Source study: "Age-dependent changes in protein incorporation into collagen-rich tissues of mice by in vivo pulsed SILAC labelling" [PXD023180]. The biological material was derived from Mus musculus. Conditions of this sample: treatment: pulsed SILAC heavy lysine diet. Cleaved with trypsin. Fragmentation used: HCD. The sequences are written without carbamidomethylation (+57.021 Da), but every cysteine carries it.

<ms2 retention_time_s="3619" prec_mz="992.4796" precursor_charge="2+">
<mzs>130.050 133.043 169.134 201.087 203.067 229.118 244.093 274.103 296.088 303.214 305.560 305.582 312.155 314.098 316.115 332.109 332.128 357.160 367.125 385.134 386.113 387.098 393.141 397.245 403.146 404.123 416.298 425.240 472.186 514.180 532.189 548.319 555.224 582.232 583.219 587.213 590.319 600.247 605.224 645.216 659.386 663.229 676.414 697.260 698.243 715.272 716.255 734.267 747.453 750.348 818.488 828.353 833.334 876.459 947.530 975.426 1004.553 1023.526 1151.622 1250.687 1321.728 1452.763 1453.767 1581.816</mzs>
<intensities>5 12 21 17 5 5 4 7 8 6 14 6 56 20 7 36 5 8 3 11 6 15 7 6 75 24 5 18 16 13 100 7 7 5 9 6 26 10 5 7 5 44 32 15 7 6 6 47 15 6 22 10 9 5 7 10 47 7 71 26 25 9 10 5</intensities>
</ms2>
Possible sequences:
1. (+42.01)-SSDAEMAVFGEAAPYLRK (confidence 99%)
Modifications: acetylation on the N-terminus
Chemical formula: C87H134N22O29S
Theoretical neutral mass: 1982.9408 Da
Precursor error: +1.9 ppm
Matched intensity: 65%
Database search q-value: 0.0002
Measured neutral mass: 1982.945 Da
Peaks accounted for: y(2) +RK = 303.214, y(3) +L = 416.298, y(5) +PY = 676.414, y(6) +A = 747.453, y(7) +A = 818.488, y(8) +E = 947.530, y(9) +G = 1004.553, y(10) +F = 1151.622, y(11) +V = 1250.687, y(12) +A = 1321.728, y(13) +M = 1452.763, y(14) +E = 1581.816, b(1) +(+42.01)-S = 130.050, b(3) +SD = 332.109, b(4) +A = 403.146, b(5) +E = 532.189, b(6) +M = 663.229, b(7) +A = 734.267, b(8) +V = 833.334, y(5)-NH3 = 659.386, b(3)-H2O = 314.098, b(4)-H2O = 385.134, b(5)-H2O = 514.180, b(6)-H2O = 645.216, b(7)-H2O = 716.255, internal-AE = 201.087, internal-SD = 203.067, internal-SDA = 274.103, internal-DAE = 316.115, internal-AEM = 332.128, y(13) isotope = 1453.767